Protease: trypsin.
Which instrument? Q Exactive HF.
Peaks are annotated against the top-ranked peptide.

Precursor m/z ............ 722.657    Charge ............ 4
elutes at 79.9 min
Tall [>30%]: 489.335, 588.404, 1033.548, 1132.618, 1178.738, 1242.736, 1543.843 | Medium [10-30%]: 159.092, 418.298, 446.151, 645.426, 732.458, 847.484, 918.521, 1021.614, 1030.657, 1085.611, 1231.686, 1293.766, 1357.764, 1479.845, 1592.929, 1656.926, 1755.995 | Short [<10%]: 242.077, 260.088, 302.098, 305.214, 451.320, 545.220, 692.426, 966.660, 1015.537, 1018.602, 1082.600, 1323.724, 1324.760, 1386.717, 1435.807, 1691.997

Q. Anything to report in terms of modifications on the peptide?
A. Yes, namely a TMTpro tag on the N-terminus, a TMTpro tag on K16, oxidation on M17 and a TMTpro tag on K18.

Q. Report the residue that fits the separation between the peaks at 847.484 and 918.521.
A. A residue mass of 71.037, that of alanine (A), matches the observed gap of 71.037.

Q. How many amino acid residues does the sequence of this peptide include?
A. It has 18 residues.

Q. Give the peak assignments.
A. y1 = 451.320 | y3 = 1030.657 | y5 = 1242.736 | y6 = 1357.764 | y7 = 1543.843 | y8 = 1656.926 | y9 = 1755.995 | b1 = 418.298 | b2 = 489.335 | b3 = 588.404 | b4 = 645.426 | b5 = 732.458 | b6 = 847.484 | b7 = 918.521 | b8 = 1033.548 | b9 = 1132.618 | b10 = 1231.686 | y3-CH4SO = 966.660 | y5-CH4SO = 1178.738 | y6-CH4SO = 1293.766 | y7-CH4SO = 1479.845 | y8-CH4SO = 1592.929 | y9-CH4SO = 1691.997 | b8-H2O = 1015.537 | int GSD-H2O = 242.077 | int GSD = 260.088 | int DAD = 302.098 | immonium W = 159.092 | cleaved tag = 305.214

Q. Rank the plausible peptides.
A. (tmtpro)-IAVGSDADVVIWDPDK(tmtpro)M(ox)K(tmtpro)
Estimated confidence: confident, 99%
Runners-up: nothing close

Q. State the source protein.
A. Dihydropyrimidinase-related protein 1 (Crmp1, Q62950), residues 401 to 418.

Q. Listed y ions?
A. y1, y3, y5, y6, y7, y8 and y9.

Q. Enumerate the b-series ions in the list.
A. b1, b2, b3, b4, b5, b6, b7, b8, b9 and b10.